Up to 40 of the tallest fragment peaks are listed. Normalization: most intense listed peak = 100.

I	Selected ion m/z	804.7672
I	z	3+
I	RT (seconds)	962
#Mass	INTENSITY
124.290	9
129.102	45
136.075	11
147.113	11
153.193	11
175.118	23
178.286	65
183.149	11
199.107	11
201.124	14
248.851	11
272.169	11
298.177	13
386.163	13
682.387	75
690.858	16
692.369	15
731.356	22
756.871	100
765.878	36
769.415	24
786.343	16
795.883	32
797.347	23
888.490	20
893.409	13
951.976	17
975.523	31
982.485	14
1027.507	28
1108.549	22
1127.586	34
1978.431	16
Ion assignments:
y1	147.113
y6	682.387
y7	769.415
y10	1027.507
b7	692.369
b9	888.490
b10	975.523
y1-H2O	129.102
internal-SPL	298.177
internal-NSSP	386.163
Proposed sequence: KPPPTGNPVSPLSLGNSSPPNQVK
Confidence: 0.90
Mods: none | Formula: C106H174N30O34 | Precursor error: -0.5 ppm | Matched intensity: 34% | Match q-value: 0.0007 | Organism: Mus musculus | Order taken from the database: K1-N7, P8-V9, P11-L14, G15-S17, P19-V23

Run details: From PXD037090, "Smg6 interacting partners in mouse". The sample material stems from Mus musculus. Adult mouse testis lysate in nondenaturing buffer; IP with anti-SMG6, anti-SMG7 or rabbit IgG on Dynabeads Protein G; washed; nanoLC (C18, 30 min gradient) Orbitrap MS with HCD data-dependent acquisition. Experimental condition: material: chromatoid body from testis; genotype: control (Smg6 floxed, Ngn3-Cre negative); extract: DDX4 immunoprecipitation (chromatoid body isolation). Proteolytic enzyme: trypsin. The fragmentation method was HCD, and the measurements were made on LTQ Orbitrap Elite.